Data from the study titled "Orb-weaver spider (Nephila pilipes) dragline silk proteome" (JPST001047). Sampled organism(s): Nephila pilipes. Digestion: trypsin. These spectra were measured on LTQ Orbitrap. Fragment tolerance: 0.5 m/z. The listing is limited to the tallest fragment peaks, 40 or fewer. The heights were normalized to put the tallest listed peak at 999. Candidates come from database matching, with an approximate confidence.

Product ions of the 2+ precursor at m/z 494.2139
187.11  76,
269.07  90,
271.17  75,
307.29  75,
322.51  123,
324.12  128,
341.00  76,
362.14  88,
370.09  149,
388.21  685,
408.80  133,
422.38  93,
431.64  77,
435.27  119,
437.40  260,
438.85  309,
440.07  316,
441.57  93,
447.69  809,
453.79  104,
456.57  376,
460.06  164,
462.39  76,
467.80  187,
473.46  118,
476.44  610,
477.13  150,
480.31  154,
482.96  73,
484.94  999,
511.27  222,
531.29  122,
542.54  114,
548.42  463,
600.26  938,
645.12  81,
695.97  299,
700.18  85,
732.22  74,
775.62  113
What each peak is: y4 = 388.21, y5 = 548.42, b4 = 440.07, b5 = 600.26, y2-NH3 = 187.11, y5-NH3 = 531.29, parent-H2O^2 = 484.94
Possible identities: {"(pyro)-QTINC(cam)PSQG": "high"}
Formula: C39H62N12O16S; Calculated monoisotopic mass: 986.4127 Da; Error: +0.5 ppm; Share of listed intensity explained: 39%; Bonds covered: 2 of 8; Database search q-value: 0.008; Protein: Glucose dehydrogenase (Gld, A0A8X6QQY3); Position in protein: 566-574; Measured neutral mass: 986.413 Da; Order not fixed by the main ion series: Q1-N4, P6-G9